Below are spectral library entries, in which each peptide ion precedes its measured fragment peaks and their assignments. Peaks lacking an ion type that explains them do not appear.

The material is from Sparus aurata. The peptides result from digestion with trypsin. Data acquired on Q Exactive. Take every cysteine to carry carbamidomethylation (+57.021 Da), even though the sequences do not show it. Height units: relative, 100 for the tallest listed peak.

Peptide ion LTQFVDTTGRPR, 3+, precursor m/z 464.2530
101.071	36	imm. Q
120.080	33	imm. F
175.118	19	y1
187.143	48	a2
197.128	17	b2-H2O
215.138	23	b2
272.170	15	y2
344.197	70	y6++
401.710	36	y7++
451.244	49	y8++
468.266	9	y4-NH3
524.778	100	y9++
579.802	25	y10-H2O++
580.295	61	y10-NH3++
588.807	58	y10++
639.330	55	y11++
670.359	11	y6-NH3
687.387	11	y6
785.386	19	y7-NH3
802.412	14	y7
884.456	9	y8-NH3
Posterior probability: 0.99

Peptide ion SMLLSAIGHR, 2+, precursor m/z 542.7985
86.097	100	imm. L/I
104.053	5	imm. M
110.071	21	imm. H
112.087	3	imm. R-NH3
158.092	3	y1-NH3
175.118	13	y1
191.084	10	a2
219.079	16	b2
332.162	8	b3
369.198	3	y3
482.281	2	y4
553.316	3	y5
640.350	16	y6
753.433	10	y7
866.517	4	y8
Posterior probability: 0.99

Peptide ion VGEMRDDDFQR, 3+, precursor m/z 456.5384
101.071	10	imm. Q
102.055	18	imm. E
104.053	20	imm. M
112.087	6	imm. R-NH3
120.080	22	imm. F
129.102	36	a2
157.096	8	b2
158.092	6	y1-NH3
175.118	41	y1
303.176	5	y2
450.243	20	y3
541.735	30	y8++
565.270	26	y4
606.256	11	y9++
626.258	5	y10-NH3++
634.766	100	y10++
795.322	6	y6
Posterior probability: 0.99

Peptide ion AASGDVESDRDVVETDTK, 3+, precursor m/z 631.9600
131.081	4	internal AS-CO
143.081	61	b2
145.060	9	internal SG
147.112	31	y1
159.076	6	internal AS
201.122	13	internal VE-CO
217.081	5	internal ES
229.117	8	internal VE
230.112	8	b3
230.149	12	y2-H2O
242.076	7	internal SGD-H2O
248.159	87	y2
260.086	24	internal SGD
363.185	10	y3
384.149	4	b5-H2O
464.233	21	y4
531.772	5	y9++
575.264	5	y5-H2O
593.274	14	y5
688.315	8	y12-H2O++
692.342	9	y6
697.321	31	y12++
746.856	36	y13++
804.368	20	y14++
832.879	36	y15++
867.389	13	y16-H2O++
876.395	100	y16++
911.913	12	y17++
Posterior probability: 0.99

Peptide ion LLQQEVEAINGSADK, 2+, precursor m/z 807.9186
129.102	36	y1-H2O
130.086	14	y1-NH3
147.112	27	y1
199.179	63	a2
201.122	11	internal EV-CO
227.174	39	b2
229.117	13	internal EV
240.097	43	internal QE-H2O
242.148	26	internal LQ
257.123	32	internal QQ
258.107	17	internal QE
262.138	18	y2
300.154	9	internal VEA
316.149	19	y3-NH3
333.174	12	y3
355.232	37	b3
357.174	11	internal QEV
368.155	12	internal QQE-H2O
386.164	14	internal QQE
420.206	13	y4
477.228	37	y5
483.291	8	b4
574.243	12	y6-NH3
591.270	82	y6
612.333	14	b5
621.801	9	y12-H2O++
685.826	68	y13-H2O++
704.353	43	y7
775.390	76	y8
886.419	15	y9-H2O
904.432	100	y9
1003.500	75	y10
1114.534	12	y11-H2O
1115.522	9	y11-NH3
1132.542	73	y11
1243.576	28	y12-NH3
1260.600	51	y12
1371.633	19	y13-NH3
1388.661	12	y13
Posterior probability: 0.99